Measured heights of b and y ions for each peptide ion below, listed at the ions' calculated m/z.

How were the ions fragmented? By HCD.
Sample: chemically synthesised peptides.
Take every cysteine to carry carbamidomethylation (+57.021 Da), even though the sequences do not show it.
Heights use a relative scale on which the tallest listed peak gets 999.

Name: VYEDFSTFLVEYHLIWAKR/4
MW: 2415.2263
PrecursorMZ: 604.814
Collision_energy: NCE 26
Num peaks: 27
175.119 80 y1
263.139 230 b2
438.915 77 y10+++
462.282 74 y7++
476.610 76 y11+++
507.209 28 b4
525.633 106 y12+++
543.814 170 y8++
559.315 25 y13+++
560.330 106 y4
588.326 52 y14+++
608.335 411 y9++
654.277 58 b5
657.870 999 y10++
673.414 82 y5
714.411 818 y11++
718.705 31 y17+++
773.060 76 y18+++
786.498 30 y6
787.946 478 y12++
838.470 230 y13++
842.357 67 b7
881.986 293 y14++
923.557 27 y7
955.520 105 y15++
989.425 76 b8
1013.033 110 y16++

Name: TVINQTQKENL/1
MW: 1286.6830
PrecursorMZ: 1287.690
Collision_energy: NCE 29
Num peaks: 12
428.250 71 b4
503.282 544 y4
556.309 209 b5
631.341 371 y5
657.357 260 b6
732.389 355 y6
785.415 240 b7
860.447 164 y7
974.490 322 y8
1042.553 999 b9
1087.574 257 y9
1156.596 565 b10

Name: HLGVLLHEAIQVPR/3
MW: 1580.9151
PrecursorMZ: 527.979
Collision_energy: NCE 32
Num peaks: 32
175.119 103 y1
250.153 7 y4++
251.150 999 b2
272.172 299 y2
306.695 12 y5++
308.172 58 b3
371.240 175 y3
385.737 666 b7++
407.240 202 b4
450.259 700 b8++
475.264 727 y8++
485.777 475 b9++
499.299 479 y4
520.324 482 b5
531.806 143 y9++
542.319 80 b10++
588.348 105 y10++
606.348 59 b11++
612.383 428 y5
633.408 759 b6
637.883 32 y11++
655.883 12 b12++
666.393 579 y12++
683.420 903 y6
722.935 310 y13++
770.467 36 b7
812.462 890 y7
949.521 339 y8
970.547 10 b9
1062.605 74 y9
1083.631 6 b10
1175.690 16 y10

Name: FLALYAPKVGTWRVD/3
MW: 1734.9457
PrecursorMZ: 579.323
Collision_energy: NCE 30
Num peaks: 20
134.045 11 y1
233.113 14 y2
261.160 328 b2
332.197 172 b3
389.214 9 y3
480.767 38 y8++
529.293 404 y9++
564.812 179 y10++
575.294 18 y4
646.343 322 y11++
676.341 25 y5
702.885 236 y12++
733.363 145 y6
738.404 999 y13++
794.946 145 y14++
832.431 127 y7
960.526 27 y8
1057.579 222 y9
1128.616 41 y10
1291.679 17 y11

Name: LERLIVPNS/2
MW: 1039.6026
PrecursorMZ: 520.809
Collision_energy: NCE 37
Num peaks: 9
106.050 171 y1
220.093 157 y2
317.146 435 y3
399.235 136 b3
416.214 31 y4
512.319 201 b4
625.403 686 b5
724.472 999 b6
935.567 37 b8

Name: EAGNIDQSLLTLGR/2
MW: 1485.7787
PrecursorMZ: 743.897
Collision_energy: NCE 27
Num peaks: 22
175.119 36 y1
201.087 43 b2
232.140 263 y2
258.108 17 b3
345.224 167 y3
372.151 151 b4
446.272 403 y4
485.235 103 b5
559.356 242 y5
600.262 26 b6
643.857 29 y12++
672.440 164 y6
728.321 31 b7
759.472 341 y7
815.353 12 b8
887.531 317 y8
928.437 13 b9
1002.558 999 y9
1041.521 15 b10
1115.642 253 y10
1229.685 38 y11
1286.706 81 y12

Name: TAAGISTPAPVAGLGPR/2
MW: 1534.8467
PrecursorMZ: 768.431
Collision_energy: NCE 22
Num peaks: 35
173.092 28 b2
175.119 4 y1
244.129 29 b3
272.172 14 y2
301.151 175 b4
329.193 56 y3
383.732 3 y8++
414.235 367 b5
442.277 6 y4
467.777 30 y10++
499.299 33 y5
501.267 93 b6
518.301 18 y11++
561.817 12 y12++
570.336 34 y6
602.314 213 b7
618.359 11 y13++
646.870 48 y14++
669.404 2 y7
682.388 100 y15++
699.367 5 b8
717.907 6 y16++
766.457 117 y8
770.404 35 b9
837.494 28 y9
934.547 999 y10
966.525 10 b11
1035.595 175 y11
1037.563 6 b12
1122.627 506 y12
1207.668 11 b14
1235.711 20 y13
1264.690 3 b15
1292.732 20 y14
1363.769 7 y15